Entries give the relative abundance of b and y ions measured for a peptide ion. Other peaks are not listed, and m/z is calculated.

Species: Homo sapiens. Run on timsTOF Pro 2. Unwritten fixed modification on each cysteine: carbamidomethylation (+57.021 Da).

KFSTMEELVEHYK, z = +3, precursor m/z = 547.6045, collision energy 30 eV
(447.235;100) "y3", (675.346;75) "y5", (576.278;72) "y4", (464.250;47) "b4", (917.473;46) "y7", (595.291;42) "b5", (788.430;39) "y6", (724.333;37) "b6", (362.670;32) "b6(2+)", (1046.515;32) "y8",
(523.761;25) "y8(2+)", (298.149;21) "b5(2+)", (1177.556;20) "y9", (853.376;18) "b7", (310.176;18) "y2", (1194.571;15) "b10", (394.719;14) "y6(2+)", (276.171;8) "b2", (363.203;7) "b3", (966.460;7) "b8"

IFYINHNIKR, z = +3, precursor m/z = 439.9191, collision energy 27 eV
(334.204;100) "y5(2+)", (602.833;97) "y9(2+)", (391.225;91) "y6(2+)", (303.214;82) "y2", (781.443;76) "y6", (529.299;73) "y8(2+)", (537.307;73) "b4", (894.527;65) "y7", (447.767;50) "y7(2+)", (265.674;38) "y4(2+)",
(530.341;33) "y4", (416.298;21) "y3", (667.400;20) "y5"

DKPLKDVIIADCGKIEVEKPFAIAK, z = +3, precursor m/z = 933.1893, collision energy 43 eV
(888.472;100) "y16(2+)", (1277.719;69) "y23(2+)", (948.019;59) "b17(2+)", (1076.588;57) "b19(2+)", (777.421;43) "b14(2+)", (697.388;42) "b6", (833.963;42) "b15(2+)", (945.014;42) "y17(2+)", (774.487;40) "y7", (1001.556;36) "y18(2+)",
(1022.624;35) "b9", (1108.603;35) "y20(2+)", (1553.836;34) "b14", (1208.688;33) "b11", (1051.090;28) "y19(2+)", (1229.193;28) "y22(2+)", (582.361;27) "b5", (1234.167;27) "b22(2+)", (1244.725;25) "y11", (622.866;24) "y11(2+)",
(331.234;23) "y3", (454.266;22) "b4", (795.440;14) "y14(2+)", (909.540;13) "b8", (903.530;11) "y8", (1012.540;11) "b18(2+)", (646.392;10) "y6"

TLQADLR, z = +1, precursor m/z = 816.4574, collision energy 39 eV
(414.235;100) "b4", (474.267;94) "y4", (403.230;83) "y3", (343.198;56) "b3", (602.326;50) "y5", (715.410;33) "y6"

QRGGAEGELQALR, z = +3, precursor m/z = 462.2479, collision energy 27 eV
(359.240;100) "y3", (487.299;86) "y4", (656.311;59) "b7", (599.290;53) "b6", (600.383;42) "y5", (399.210;39) "b4", (785.354;37) "b8", (470.247;35) "b5", (786.447;30) "y7", (288.203;28) "y2",
(342.188;21) "b3", (729.425;16) "y6", (915.489;15) "y8"

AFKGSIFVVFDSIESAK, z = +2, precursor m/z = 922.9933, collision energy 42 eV
(404.229;100) "b4", (305.182;93) "y3", (896.436;75) "y8", (749.368;63) "y7", (1241.641;59) "y11", (751.414;56) "b7", (634.341;55) "y6", (850.482;52) "b8", (1094.573;34) "y10", (434.225;17) "y4",
(995.504;15) "y9", (1498.779;15) "y14", (491.261;14) "b5", (604.345;14) "b6", (949.551;14) "b9", (1211.646;14) "b11"

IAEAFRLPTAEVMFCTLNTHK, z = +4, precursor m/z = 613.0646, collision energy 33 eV
(499.262;100) "y4", (1199.642;93) "b11", (385.219;89) "y3", (715.379;46) "b13(2+)", (1020.493;44) "y8", (873.425;38) "y7", (688.378;18) "b6"

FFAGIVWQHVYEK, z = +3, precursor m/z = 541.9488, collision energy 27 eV
(366.181;100) "b3", (439.219;100) "y3", (495.246;97) "y7(2+)", (276.155;76) "y2", (538.287;51) "y4", (544.780;48) "y8(2+)", (665.351;48) "y11(2+)", (601.322;46) "y9(2+)", (675.346;44) "y5", (629.833;42) "y10(2+)",
(739.367;39) "b12(2+)", (803.405;31) "y6", (738.885;30) "y12(2+)", (989.484;25) "y7", (295.144;12) "b2", (1088.552;12) "y8"